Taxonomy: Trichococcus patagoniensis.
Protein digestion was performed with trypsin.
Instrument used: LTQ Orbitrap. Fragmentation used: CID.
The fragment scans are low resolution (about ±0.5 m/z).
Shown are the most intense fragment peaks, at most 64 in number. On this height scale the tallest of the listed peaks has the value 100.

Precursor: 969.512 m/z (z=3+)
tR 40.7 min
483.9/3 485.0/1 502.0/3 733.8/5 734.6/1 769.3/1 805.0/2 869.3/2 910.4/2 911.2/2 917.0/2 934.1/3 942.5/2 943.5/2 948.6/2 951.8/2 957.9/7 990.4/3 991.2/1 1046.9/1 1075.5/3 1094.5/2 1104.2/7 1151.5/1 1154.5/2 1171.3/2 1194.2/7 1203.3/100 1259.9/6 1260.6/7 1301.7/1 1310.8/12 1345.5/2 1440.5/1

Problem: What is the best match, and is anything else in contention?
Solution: ASQTNPTGGILEEAAPIHVSNIM(+15.99)LIDAK
Reliability: confident

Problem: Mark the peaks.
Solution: 934.1 is y17^2; 990.4 is y18^2; 1075.5 is y20^2; 1104.2 is y21^2; 1154.5 is y22^2; 1203.3 is y23^2; 1260.6 is y24^2; 1310.8 is y25^2; 1194.2 is y23-H2O^2

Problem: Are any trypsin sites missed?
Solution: No.

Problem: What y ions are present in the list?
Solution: y17, y18, y20, y21, y22, y23, y24 and y25.

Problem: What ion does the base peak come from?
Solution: The peak at m/z 1203.3 belongs to y23^2, i.e. the last 23 residues (PTGGILEEAAPIHVSNIMLIDAK), charge 2+.